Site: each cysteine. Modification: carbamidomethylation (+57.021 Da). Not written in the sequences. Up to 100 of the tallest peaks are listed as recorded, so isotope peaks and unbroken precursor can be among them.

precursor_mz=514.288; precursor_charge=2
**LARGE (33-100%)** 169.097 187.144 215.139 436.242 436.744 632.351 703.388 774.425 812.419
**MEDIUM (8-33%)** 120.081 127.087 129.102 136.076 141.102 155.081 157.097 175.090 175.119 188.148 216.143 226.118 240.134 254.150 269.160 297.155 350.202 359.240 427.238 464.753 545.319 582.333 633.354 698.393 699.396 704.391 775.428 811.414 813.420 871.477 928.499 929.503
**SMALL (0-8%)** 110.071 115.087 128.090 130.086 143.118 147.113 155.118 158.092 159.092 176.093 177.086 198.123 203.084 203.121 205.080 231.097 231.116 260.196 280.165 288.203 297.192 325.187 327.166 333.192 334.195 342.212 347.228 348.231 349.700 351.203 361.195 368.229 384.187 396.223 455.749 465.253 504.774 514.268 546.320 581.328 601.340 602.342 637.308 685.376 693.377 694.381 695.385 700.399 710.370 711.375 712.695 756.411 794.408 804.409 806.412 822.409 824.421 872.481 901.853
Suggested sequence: VGPAASWALR, probability 0.99
PTMs: none | Theoretical neutral mass: 1026.5611 Da | Intensity explained: 62% | Bond coverage: 9 of 9 | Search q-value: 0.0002 | Source protein: Succinate dehydrogenase [ubiquinone] cytochrome b small subunit (A0A0F7SGB2) | Position in protein: 136-145 | Protein's organism: Phaffia rhodozyma | Observed mass: 1026.561 Da | Residues the ladder does not order: none
Annotation:
127.087	internal-GP-CO
128.090	internal-GP-CO iso1
129.102	a2
141.102	internal-PA-CO
155.081	internal-GP
157.097	b2
158.092	y1-NH3
159.092	W immonium
169.097	internal-PA
175.119	y1
226.118	internal-GPA
240.134	internal-PAA
254.150	b3
288.203	y2
297.155	internal-GPAA
297.192	a4
325.187	b4
327.166	internal-PAAS
342.212	y3-NH3
359.240	y3
368.229	a5
396.223	b5
427.238	y8-H2O(2+)
436.242	y8(2+)
436.744	y8(2+) iso1
455.749	y9-H2O(2+)
464.753	y9(2+)
465.253	y9(2+) iso1
545.319	y4
546.320	y4 iso1
632.351	y5
633.354	y5 iso1
685.376	y6-H2O
703.388	y6
704.391	y6 iso1
756.411	y7-H2O
774.425	y7
775.428	y7 iso1
871.477	y8
872.481	y8 iso1
928.499	y9
929.503	y9 iso1
Likely interfering peptide: TLTESFSLK (2+, m/z 513.28): y1 147.113, b2 215.139, y2 260.196, y3 347.228, y5 581.328, y6 710.370, y7 811.414

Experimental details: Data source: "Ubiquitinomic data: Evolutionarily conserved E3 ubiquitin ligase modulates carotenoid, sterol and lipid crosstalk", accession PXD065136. Organism of origin: Phaffia rhodozyma. Proteins were extracted from 12 h cultures in urea buffer, alkylated with iodoacetamide, digested with trypsin and desalted on C18. K-ε-GG peptides were enriched by antibody. Analysis used nanoLC C18 on a Q Exactive HF-X in positive mode, DDA top20 with HCD. Conditions of this sample: strain: CBS 6938; material: cells; time: 12 h culture; extract: K-ε-GG ubiquitin remnant peptide enrichment. Cleavage enzyme: trypsin. Instrument = Q Exactive HF-X; fragmentation = HCD.